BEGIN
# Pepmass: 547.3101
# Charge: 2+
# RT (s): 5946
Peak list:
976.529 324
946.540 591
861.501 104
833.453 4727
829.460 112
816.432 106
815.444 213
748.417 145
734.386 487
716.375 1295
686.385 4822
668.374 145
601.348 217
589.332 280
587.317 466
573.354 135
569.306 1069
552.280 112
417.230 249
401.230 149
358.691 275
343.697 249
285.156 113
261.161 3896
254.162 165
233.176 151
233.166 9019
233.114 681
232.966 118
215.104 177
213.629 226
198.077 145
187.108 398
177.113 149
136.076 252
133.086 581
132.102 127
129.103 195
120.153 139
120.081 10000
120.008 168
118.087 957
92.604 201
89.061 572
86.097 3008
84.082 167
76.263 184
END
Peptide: FLFPRSIDV (99%)
Molecular formula: C53H80N12O13
Monoisotopic mass: 1092.5968 Da
Precursor error: +8.1 ppm
Source protein: Transmembrane protein 106B (TMEM106B, Q9NUM4)
Protein positions: 115-123
Taxon: Homo sapiens
Residues the ladder does not order: R5-S6
Fragment matches: immonium L/I (86.10); y1 (118.09); immonium F (120.08); y2-H2O (215.10); y2 (233.11); a2 (233.17); int(PR) (254.16); b2 (261.16); y6^2 (343.70); int(FPR) (401.23); y7^2 (417.23); int(PRSID) (569.31); y5 (589.33); y6-H2O (668.37); y6 (686.39); b6 (748.42); y7-H2O (815.44); y7-NH3 (816.43); y7 (833.45); b7 (861.50); y8 (946.54); b8 (976.53)

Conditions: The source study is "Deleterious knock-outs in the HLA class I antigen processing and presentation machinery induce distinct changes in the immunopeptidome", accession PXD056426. The biological source of the sample is Homo sapiens. Recorded for this sample: strain: HAP1; material: cultured cells; extract: HLA class I immunopeptides (W6/32 immunoprecipitation). Digestion: none; peptides measured without protease treatment. Instrument: Q Exactive HF, HCD.